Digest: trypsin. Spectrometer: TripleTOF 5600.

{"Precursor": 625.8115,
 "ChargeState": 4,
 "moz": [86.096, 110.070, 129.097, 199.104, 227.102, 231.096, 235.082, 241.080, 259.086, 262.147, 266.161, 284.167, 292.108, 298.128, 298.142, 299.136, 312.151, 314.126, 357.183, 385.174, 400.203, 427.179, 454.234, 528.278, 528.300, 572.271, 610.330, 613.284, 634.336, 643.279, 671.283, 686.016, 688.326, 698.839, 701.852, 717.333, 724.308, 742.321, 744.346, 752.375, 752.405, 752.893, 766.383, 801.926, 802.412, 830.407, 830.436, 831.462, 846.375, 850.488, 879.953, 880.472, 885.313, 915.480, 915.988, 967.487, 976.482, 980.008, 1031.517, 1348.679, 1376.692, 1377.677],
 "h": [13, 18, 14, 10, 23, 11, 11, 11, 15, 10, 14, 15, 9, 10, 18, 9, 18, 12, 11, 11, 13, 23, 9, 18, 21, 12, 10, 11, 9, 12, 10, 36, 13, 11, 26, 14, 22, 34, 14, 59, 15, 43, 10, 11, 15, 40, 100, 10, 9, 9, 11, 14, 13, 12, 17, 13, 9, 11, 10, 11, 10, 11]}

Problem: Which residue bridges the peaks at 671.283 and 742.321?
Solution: The peaks are 71.038 apart, matching alanine (A) with residue mass 71.037.

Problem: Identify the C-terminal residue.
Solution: That is lysine (K).

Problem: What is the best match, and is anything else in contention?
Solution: {"EEVSPEAVGVTSQRPVFC(+57.02)PFHK": "secure, 99%"}

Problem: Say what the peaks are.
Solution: 110.070 = imm H, 227.102 = internal-PE, 231.096 = a_2+, 241.080 = b_2-H2O+, 266.161 = y_2-H2O+, 284.167 = y_2+, 298.142 = internal-PEA, 385.174 = internal-SPEA, 427.179 = b_4-H2O+, 528.300 = y_4+, 671.283 = b_6+, 686.016 = y_18+++, 688.326 = y_5+, 701.852 = y_11++, 724.308 = b_7-H2O+, 742.321 = b_7+, 752.375 = y_12++, 801.926 = y_13++, 830.436 = y_14++, 879.953 = y_15++, 915.480 = y_16++, 915.988 = y_16++ isotope, 980.008 = y_17++, 1031.517 = y_8+

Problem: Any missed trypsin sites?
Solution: No site was missed.

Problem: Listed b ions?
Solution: b6 and b7.

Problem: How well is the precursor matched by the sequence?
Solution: The computed m/z is 625.8127; the error is therefore -1.9 ppm.